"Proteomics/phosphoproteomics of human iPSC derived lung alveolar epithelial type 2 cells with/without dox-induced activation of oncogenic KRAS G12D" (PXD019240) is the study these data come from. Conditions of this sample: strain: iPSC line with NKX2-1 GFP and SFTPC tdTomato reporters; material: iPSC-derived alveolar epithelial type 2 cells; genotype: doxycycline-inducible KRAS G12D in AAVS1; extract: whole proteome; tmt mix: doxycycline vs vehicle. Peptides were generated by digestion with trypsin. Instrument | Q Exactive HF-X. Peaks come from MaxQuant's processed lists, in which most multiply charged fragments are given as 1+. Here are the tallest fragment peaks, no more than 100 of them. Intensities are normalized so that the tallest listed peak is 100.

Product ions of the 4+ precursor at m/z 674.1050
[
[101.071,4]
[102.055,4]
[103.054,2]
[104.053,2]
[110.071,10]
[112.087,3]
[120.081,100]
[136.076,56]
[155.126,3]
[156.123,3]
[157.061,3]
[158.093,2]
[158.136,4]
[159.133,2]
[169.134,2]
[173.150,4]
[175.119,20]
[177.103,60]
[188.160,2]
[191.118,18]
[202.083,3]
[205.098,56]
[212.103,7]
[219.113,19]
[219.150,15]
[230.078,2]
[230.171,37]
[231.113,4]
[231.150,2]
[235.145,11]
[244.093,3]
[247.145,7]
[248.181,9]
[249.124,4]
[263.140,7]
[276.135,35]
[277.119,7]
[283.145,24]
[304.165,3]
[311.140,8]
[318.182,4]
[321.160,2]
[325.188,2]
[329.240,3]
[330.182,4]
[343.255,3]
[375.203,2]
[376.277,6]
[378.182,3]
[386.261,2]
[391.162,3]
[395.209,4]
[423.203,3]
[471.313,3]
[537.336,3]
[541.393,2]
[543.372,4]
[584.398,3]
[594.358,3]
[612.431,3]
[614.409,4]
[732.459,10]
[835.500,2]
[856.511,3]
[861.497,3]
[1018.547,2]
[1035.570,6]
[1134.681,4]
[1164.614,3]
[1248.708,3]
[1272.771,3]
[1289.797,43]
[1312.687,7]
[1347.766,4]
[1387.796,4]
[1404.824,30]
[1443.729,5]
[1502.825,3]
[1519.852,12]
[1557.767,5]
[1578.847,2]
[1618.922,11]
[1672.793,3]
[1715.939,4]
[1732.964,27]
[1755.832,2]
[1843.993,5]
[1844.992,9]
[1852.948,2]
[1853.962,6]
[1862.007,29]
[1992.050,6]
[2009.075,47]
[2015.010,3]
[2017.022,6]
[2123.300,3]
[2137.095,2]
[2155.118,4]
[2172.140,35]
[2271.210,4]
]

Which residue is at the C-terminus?
That is arginine (R).

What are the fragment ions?
175.119 is y1; 304.165 is y2; 732.459 is y4; 861.497 is y5; 1289.797 is y7; 1404.824 is y8; 1519.852 is y9; 1618.922 is y10; 1732.964 is y11; 1862.007 is y12; 2009.075 is y13; 2172.140 is y14; 2271.210 is y15; 205.098 is b2; 276.135 is b3; 423.203 is b4; 158.093 is y1-NH3; 1272.771 is y7-NH3; 1387.796 is y8-NH3; 1502.825 is y9-NH3; 1715.939 is y11-NH3; 1843.993 is y12-H2O; 1844.992 is y12-NH3; 1992.050 is y13-NH3; 2155.118 is y14-NH3; 177.103 is a2; 395.209 is a4; 191.118 is int. FA-CO; 219.113 is int. FA; 219.150 is int. FV-CO; 235.145 is int. VY-CO; 244.093 is int. EN; 247.145 is int. FV; 249.124 is int. FE-CO; 263.140 is int. VY; 277.119 is int. FE; 283.145 is int. YF-CO; 311.140 is int. YF; 318.182 is int. AFV; 391.162 is int. FEN; 102.055 is imm. E; 112.087 is imm. R-NH3; 120.081 is imm. F; 136.076 is imm. Y; 230.171 is cleaved tag

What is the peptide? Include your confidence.
GFAFVYFENVDDAK[+229.1629]EAK[+229.1629]ER 99%

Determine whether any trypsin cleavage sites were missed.
2 missed, following K14 and K17.

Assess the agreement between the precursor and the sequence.
The error is +0.2 ppm, given a calculated m/z of 674.1048.